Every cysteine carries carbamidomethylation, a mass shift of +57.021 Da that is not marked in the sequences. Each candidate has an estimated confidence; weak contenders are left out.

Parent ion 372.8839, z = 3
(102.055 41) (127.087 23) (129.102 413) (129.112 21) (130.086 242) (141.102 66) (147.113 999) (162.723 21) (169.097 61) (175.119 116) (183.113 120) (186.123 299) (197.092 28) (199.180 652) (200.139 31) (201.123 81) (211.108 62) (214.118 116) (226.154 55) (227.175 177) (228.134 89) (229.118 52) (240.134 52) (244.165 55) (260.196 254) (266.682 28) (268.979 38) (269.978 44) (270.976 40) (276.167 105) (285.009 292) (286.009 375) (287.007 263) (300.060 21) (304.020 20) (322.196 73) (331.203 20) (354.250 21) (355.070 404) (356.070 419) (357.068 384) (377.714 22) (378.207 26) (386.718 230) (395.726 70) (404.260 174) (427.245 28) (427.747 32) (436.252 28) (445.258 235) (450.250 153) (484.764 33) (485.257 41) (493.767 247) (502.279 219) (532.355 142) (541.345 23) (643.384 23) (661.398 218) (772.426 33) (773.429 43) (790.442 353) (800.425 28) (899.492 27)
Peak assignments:
102.055  immonium E
129.112  immonium R
175.119  y1
200.139  a2
211.108  b2-NH3
228.134  b2
266.682  y4(2+)
276.167  y2
322.196  y5-H2O(2+)
331.203  y5(2+)
386.718  y6-H2O(2+)
395.726  y6(2+)
404.260  y3
436.252  y7-H2O(2+)
445.258  y7(2+)
493.767  y8-NH3(2+)
502.279  y8(2+)
532.355  y4
643.384  y5-H2O
661.398  y5
772.426  y6-H2O
790.442  y6
Rank 1: LNVEEKKTR
How sure: 0.99
Modified residues: none; Calculated mass: 1115.6299 Da; Backbone bonds with an ion: 8 of 8; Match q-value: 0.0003; Measured neutral mass: 1115.630 Da; Order not fixed by the main ion series: none

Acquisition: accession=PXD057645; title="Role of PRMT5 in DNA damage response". Taxonomy: Homo sapiens. Enzyme: trypsin. Instrument used: Orbitrap Exploris 240. Fragmentation used: HCD.